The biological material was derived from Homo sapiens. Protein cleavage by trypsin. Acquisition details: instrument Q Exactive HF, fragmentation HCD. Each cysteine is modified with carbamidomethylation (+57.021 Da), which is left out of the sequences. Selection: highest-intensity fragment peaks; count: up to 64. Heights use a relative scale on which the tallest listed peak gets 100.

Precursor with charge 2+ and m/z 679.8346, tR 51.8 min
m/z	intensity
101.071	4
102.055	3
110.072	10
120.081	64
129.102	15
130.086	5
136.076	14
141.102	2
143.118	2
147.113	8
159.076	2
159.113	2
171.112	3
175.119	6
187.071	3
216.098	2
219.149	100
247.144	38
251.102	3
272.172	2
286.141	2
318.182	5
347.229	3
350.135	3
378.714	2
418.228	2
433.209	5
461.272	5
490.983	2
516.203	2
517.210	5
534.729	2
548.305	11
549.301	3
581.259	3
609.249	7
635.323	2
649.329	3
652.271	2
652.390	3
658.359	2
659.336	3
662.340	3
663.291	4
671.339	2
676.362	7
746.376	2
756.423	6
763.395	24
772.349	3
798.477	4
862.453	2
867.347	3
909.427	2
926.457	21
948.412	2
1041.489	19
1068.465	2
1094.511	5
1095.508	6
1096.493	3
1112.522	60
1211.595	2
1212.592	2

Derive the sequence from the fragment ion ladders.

Converting the precursor at m/z 679.8346 (2+) to neutral mass gives 1357.655 Da.

Series: y; read from: C-terminus; start: water plus a proton (19.018):
y1 147.113: +128.095 = K
y3 347.229: +200.116 = possibly L/I + S, or T + V (order not shown)
y4 461.272: +114.043 = N
y5 548.305: +87.033 = S
y6 676.362: +128.057 = Q
y7 763.395: +87.033 = S
y8 926.457: +163.062 = Y
y9 1041.489: +115.032 = D
y10 1112.522: +71.033 = A
y11 1211.595: +99.073 = V
From the final y ion to the full peptide (MH+): 147.07 = F

b series, read from the N-terminus, beginning at a proton (1.007):
b2 247.144: +246.137 = possibly F + V (order not shown)
b3 318.182: +71.038 = A
b4 433.209: +115.027 = D

Result: FVADYSQSN(200.116 Da)K, incomplete where a mass is shown.

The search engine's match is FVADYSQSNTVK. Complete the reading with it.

The gap of 200.116 is TV, calculated 200.116.
The whole peptide comes to 1357.651 Da, against 1357.655 measured.

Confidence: 99%
Marked peaks: y1 (147.11), y3 (347.23), y4 (461.27), y5 (548.31), y6 (676.36), y7 (763.40), y8 (926.46), y9 (1041.49), y10 (1112.52), y11 (1211.60), b2 (247.14), b3 (318.18), b4 (433.21), y1-H2O (129.10), y1-NH3 (130.09), y6-H2O (658.36), y6-NH3 (659.34), y7-NH3 (746.38), y8-NH3 (909.43), y10-H2O (1094.51), a2 (219.15), internal VA-CO (143.12), internal AD-CO (159.08), internal VA (171.11), internal AD (187.07), internal SQ (216.10), internal YS (251.10), internal VAD (286.14), internal ADY (350.14), immonium Q (101.07), immonium F (120.08), immonium Y (136.08), y11 iso1 (1212.59)